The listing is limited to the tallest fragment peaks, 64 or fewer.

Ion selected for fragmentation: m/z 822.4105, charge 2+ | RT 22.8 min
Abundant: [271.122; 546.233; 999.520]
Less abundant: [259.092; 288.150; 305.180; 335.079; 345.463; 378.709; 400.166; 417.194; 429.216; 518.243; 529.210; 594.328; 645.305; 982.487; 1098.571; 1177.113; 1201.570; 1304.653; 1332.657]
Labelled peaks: y9 999.520, y10 1098.571, b2 288.150, b3 417.194, b4 546.233, b5 645.305, b12 1332.657, y9-NH3 982.487, b2-NH3 271.122, b3-NH3 400.166, b4-NH3 529.210, b11-H2O 1201.570, a4 518.243, a12 1304.653, int. EE 259.092
Likeliest peptide: MREEVPTTSTSLHR
Conf.: probable, 90%
Not ruled out: none close
Mods: none
Molecular formula: C67H114N22O24S
Bonds covered: 5 of 13
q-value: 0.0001
Organism: Leishmania mexicana
Order not fixed by the main ion series: M1-R2, P6-L12, H13-R14

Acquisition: Sample: Leishmania mexicana MHOM/GT/2001/U1103. Promastigotes extracted with 1% octylglucoside, then 1M NaCl; flagellar skeletons purified by sucrose gradient centrifugation; FASP tryptic digestion; LC-MS/MS on Q Exactive; label-free quantitation (SINQ). The sample: strain: MHOM/GT/2001/U1103 Cas9 T7; material: flagellar skeletons (axonemes) of promastigotes; genotype: parental (Cas9 T7); extract: detergent- and salt-insoluble flagellar skeleton fraction. Protease used: trypsin. The instrument in this experiment was Q Exactive; ions were fragmented by HCD.